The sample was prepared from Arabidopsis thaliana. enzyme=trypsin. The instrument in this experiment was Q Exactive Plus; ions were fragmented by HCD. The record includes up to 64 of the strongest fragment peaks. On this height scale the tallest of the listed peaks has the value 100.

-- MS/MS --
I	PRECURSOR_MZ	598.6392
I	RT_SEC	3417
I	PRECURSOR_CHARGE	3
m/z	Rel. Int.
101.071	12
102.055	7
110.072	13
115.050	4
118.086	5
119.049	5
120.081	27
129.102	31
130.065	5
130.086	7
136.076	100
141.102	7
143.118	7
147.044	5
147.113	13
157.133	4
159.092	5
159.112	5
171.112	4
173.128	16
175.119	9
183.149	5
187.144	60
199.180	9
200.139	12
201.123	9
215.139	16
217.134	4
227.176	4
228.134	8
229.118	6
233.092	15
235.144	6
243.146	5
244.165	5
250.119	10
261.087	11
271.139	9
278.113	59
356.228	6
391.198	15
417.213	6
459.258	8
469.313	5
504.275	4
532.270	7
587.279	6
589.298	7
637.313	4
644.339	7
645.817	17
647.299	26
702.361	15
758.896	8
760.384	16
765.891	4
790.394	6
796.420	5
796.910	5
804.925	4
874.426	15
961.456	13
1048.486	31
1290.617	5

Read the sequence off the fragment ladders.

The 3+ precursor ion, m/z 598.6392, has neutral mass 1792.896 Da.

y series, C-terminal end first, starting from the mass of water plus a proton (19.018):
y1 118.086: +99.068 = V
y ion 532.270: +414.184 = residues left unassigned
y ion 647.299: +115.029 = D
y ion 760.384: +113.085 = L/I
y ion 874.426: +114.042 = N
y ion 961.456: +87.030 = S
y ion 1048.486: +87.030 = S
y ion 1290.617: +242.131 = possibly E + L/I, or K + N (order not shown)
From the final y ion to the full peptide (MH+): 503.29 = residues left unassigned

Beginning at a proton (1.007), read the b ions from the N-terminus:
b2 278.113: +277.106 = possibly N + Y (order not shown)
b3 391.198: +113.085 = L/I
b4 504.275: +113.077 = L/I

These steps get as far as [277.106 Da]LL[242.131 Da]SSNLD[414.184 Da]V, leaving the gaps open. L is written for L/I.

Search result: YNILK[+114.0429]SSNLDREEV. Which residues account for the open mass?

YN weighs 277.106, for the gap of 277.106.
K[+114.0429] weighs 242.138, for the gap of 242.131.
REE weighs 414.186, for the gap of 414.184.
Its calculated mass is 1792.896 Da, and the precursor gives 1792.896.

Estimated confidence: high, 99%
Interpreted peaks: 136.076: Y immonium | 278.113: b2 | 1048.486: y9 | 647.299: y5 | 645.817: y10^2+ | 760.384: y6 | 391.198: b3 | 874.426: y7 | 702.361: y11^2+ | 961.456: y8 | 200.139: int. NI-28 | 261.087: b2-17 | 250.119: a2 | 199.180: int. IL-28 | 228.134: int. NI | 758.896: y12^2+ | 532.270: y4 | 102.055: E immonium | 356.228: int. LK[+114.0429] | 229.118: y2-18 | 118.086: y1 | 469.313: int. ILK[+114.0429] | 1290.617: y10 | 504.275: b4 | 227.176: int. IL